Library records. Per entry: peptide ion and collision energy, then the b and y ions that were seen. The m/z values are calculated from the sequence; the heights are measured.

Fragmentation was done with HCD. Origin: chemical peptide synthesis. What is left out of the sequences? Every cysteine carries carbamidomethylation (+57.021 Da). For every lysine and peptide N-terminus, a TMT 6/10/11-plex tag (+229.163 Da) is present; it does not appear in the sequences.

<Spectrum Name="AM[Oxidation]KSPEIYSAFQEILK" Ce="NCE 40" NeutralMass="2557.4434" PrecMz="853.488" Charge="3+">
<mass>301.207 376.276 403.254 446.770 448.243 489.360 559.818 602.444 616.360 697.891 731.486 776.926 805.501 850.460 859.545 892.533 914.489 979.011 1006.613 1056.111 1077.651 1118.628 1164.683 1231.712 1327.746 1394.775 1440.830 1481.807 1552.844 1666.925 1753.957</mass>
<h>15 100 1 7 2 86 51 49 24 19 42 12 2 6 26 4 5 2 21 2 13 5 14 2 8 1 2 2 1 4 1</h>
<ion>"b_1" "y_1" "b_3^2+" "b_4^2+" "b_2" "y_2" "b_6^2+" "y_3" "b_7^2+" "b_8^2+" "y_4" "b_10^2+" "b_3" "b_11^2+" "y_5" "b_4" "b_12^2+" "b_13^2+" "y_6" "y_14^2+" "y_7" "b_6" "y_8" "b_7" "y_9" "b_8" "y_10" "b_9" "b_10" "y_12" "y_13"</ion>
</Spectrum>

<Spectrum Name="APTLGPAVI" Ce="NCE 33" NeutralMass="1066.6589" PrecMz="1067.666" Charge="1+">
<mass>231.170 301.207 398.260 399.260 456.282 499.308 569.366 612.392 669.413 670.413 766.466 767.466 837.503 936.572</mass>
<h>5 100 9 18 10 65 6 90 86 2 5 46 46 42</h>
<ion>"y_2" "b_1" "b_2" "y_4" "y_5" "b_3" "y_6" "b_4" "b_5" "y_7" "b_6" "y_8" "b_7" "b_8"</ion>
</Spectrum>

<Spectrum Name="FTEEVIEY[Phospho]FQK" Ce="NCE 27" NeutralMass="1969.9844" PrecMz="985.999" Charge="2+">
<mass>376.276 377.239 478.286 504.334 607.329 651.403 736.371 835.440 894.432 948.524 1023.475 1077.567 1136.559 1594.760 1595.723</mass>
<h>100 26 21 18 28 15 38 37 20 19 19 16 37 16 21</h>
<ion>"y_1" "b_1" "b_2" "y_2" "b_3" "y_3" "b_4" "b_5" "y_4" "b_6" "y_5" "b_7" "y_6" "y_10" "b_10"</ion>
</Spectrum>

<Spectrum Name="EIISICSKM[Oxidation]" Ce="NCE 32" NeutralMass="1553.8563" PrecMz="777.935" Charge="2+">
<mass>166.053 359.213 385.691 472.297 523.311 585.381 610.343 672.413 695.412 785.497 883.458 945.528 970.490 1032.560 1083.574 1196.658</mass>
<h>1 100 2 97 6 69 11 41 93 23 7 9 21 4 13 7</h>
<ion>"y_1" "b_1" "y_4^2+" "b_2" "y_2" "b_3" "y_3" "b_4" "b_8^2+" "b_5" "y_5" "b_6" "y_6" "b_7" "y_7" "y_8"</ion>
</Spectrum>

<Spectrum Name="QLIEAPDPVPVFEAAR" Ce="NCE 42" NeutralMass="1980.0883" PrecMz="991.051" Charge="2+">
<mass>175.119 246.156 317.193 358.229 446.236 471.313 584.397 593.304 692.373 713.440 784.477 789.425 985.547 996.556 1100.573 1192.677 1197.626 1268.663 1397.706</mass>
<h>23 3 18 90 4 59 27 4 1 41 17 14 100 11 1 2 4 3 2</h>
<ion>"y_1" "y_2" "y_3" "b_1" "y_4" "b_2" "b_3" "y_5" "y_6" "b_4" "b_5" "y_7" "y_9" "b_7" "y_10" "b_9" "y_11" "y_12" "y_13"</ion>
</Spectrum>

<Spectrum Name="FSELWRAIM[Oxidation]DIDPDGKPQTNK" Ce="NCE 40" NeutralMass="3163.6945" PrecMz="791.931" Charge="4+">
<mass>376.276 377.239 408.742 464.271 490.319 524.792 560.311 587.371 591.366 593.313 615.882 673.396 706.397 719.425 721.922 747.884 779.435 816.478 835.978 861.940 892.477 893.491 1048.578 1286.702 1394.739</mass>
<h>25 9 6 4 17 13 5 3 22 17 79 5 27 8 100 9 8 81 8 17 10 9 4 13 3</h>
<ion>"y_1" "b_1" "y_5^2+" "b_2" "y_2" "b_6^2+" "b_7^2+" "y_6^2+" "y_3" "b_3" "y_7^2+" "y_8^2+" "b_4" "y_4" "y_9^2+" "b_10^2+" "y_10^2+" "y_5" "y_11^2+" "b_12^2+" "b_5" "y_12^2+" "b_6" "y_18^2+" "y_20^2+"</ion>
</Spectrum>

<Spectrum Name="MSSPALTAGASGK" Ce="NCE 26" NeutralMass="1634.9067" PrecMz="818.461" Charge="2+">
<mass>361.211 376.276 433.297 448.243 520.329 535.275 551.327 591.366 648.388 703.365 719.425 816.449 820.473 917.496 933.557 988.534 1004.594 1101.646 1116.592 1188.679 1260.646 1275.711</mass>
<h>44 38 26 36 30 97 12 13 48 23 36 44 53 28 24 21 8 100 21 29 10 48</h>
<ion>"b_1" "y_1" "y_2" "b_2" "y_3" "b_3" "y_10^2+" "y_4" "y_5" "b_5" "y_6" "b_6" "y_7" "b_7" "y_8" "b_8" "y_9" "y_10" "b_10" "y_11" "b_12" "y_12"</ion>
</Spectrum>

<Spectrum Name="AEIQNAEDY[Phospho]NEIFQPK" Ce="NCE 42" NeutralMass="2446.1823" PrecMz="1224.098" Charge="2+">
<mass>301.207 376.276 430.250 473.328 543.334 601.387 671.393 748.456 785.435 856.473 861.540 985.515 1100.542 1457.615 1586.657</mass>
<h>30 25 84 100 30 4 25 6 18 11 2 7 10 1 2</h>
<ion>"b_1" "y_1" "b_2" "y_2" "b_3" "y_3" "b_4" "y_4" "b_5" "b_6" "y_5" "b_7" "b_8" "b_10" "b_11"</ion>
</Spectrum>

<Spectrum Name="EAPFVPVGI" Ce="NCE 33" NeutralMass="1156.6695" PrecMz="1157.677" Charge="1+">
<mass>288.192 359.213 385.245 430.250 484.313 527.303 674.371 728.434 773.440 799.471 870.492 969.561 1026.582</mass>
<h>1 26 24 50 3 10 88 4 100 2 2 7 3</h>
<ion>"y_3" "b_1" "y_4" "b_2" "y_5" "b_3" "b_4" "y_7" "b_5" "y_8" "b_6" "b_7" "b_8"</ion>
</Spectrum>

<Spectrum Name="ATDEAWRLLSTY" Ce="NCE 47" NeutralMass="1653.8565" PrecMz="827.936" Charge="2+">
<mass>182.081 283.129 301.207 370.161 402.255 517.282 530.275 596.329 646.325 717.362 752.430 903.441 938.509 1009.547 1138.589 1253.616 1354.664</mass>
<h>14 9 33 2 15 100 9 3 100 94 5 13 3 7 12 3 2</h>
<ion>"y_1" "y_2" "b_1" "y_3" "b_2" "b_3" "b_7^2+" "y_5" "b_4" "b_5" "y_6" "b_6" "y_7" "y_8" "y_9" "y_10" "y_11"</ion>
</Spectrum>